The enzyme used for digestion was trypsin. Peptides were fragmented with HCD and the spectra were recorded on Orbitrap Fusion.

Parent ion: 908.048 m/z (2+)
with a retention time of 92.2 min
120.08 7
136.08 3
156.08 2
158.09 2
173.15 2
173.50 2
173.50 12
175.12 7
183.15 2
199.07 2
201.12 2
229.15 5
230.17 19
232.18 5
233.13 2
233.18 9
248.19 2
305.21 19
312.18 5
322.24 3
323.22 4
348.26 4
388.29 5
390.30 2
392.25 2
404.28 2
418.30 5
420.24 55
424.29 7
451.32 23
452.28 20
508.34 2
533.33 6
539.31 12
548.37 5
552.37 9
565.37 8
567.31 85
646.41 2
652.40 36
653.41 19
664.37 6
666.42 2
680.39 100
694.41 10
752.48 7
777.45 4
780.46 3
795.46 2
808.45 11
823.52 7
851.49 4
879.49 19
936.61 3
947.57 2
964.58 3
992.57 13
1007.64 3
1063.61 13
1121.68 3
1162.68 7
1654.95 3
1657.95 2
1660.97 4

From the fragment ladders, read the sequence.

The precursor has m/z 908.048 and charge 2+, which gives a neutral mass of 1814.081 Da.

y-ion ladder, read starting at the C-terminus, from H2O plus a proton (19.018):
y1 451.32: +432.30 = K(+304.21)
y2 552.37: +101.05 = T
y3 653.41: +101.04 = T
y4 752.48: +99.07 = V
y5 823.52: +71.04 = A
y6 936.61: +113.09 = L/I
y7 1007.64: +71.03 = A
y8 1121.68: +114.04 = N
Between the last y ion and the whole peptide (MH+): 693.41 = a gap of unknown composition

b ions, from the N-terminus, starting at a proton (1.007):
b1 452.28: +451.27 = F with the terminal +304.21
b2 565.37: +113.09 = L/I
b3 694.41: +129.04 = E
b4 808.45: +114.04 = N
b5 879.49: +71.04 = A
b6 992.57: +113.08 = L/I
b7 1063.61: +71.04 = A
b8 1162.68: +99.07 = V
The whole peptide (MH+ - H2O) lies 634.40 above the last b ion, matching a gap of unknown composition

The peptide assignment is [+304.2071]-FLENALAVTTK[+304.2071], for which the calculated mass is 1814.080 Da. These steps cannot tell L from I.

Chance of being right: 99%
Labelled peaks: 451.32 y1, 552.37 y2, 653.41 y3, 752.48 y4, 823.52 y5, 936.61 y6, 1007.64 y7, 1121.68 y8, 452.28 b1, 565.37 b2, 694.41 b3, 808.45 b4, 879.49 b5, 992.57 b6, 1063.61 b7, 1162.68 b8, 424.29 a1, 666.42 a3, 780.46 a4, 851.49 a5, 964.58 a6, 120.08 Imm-F, 305.21 intact tag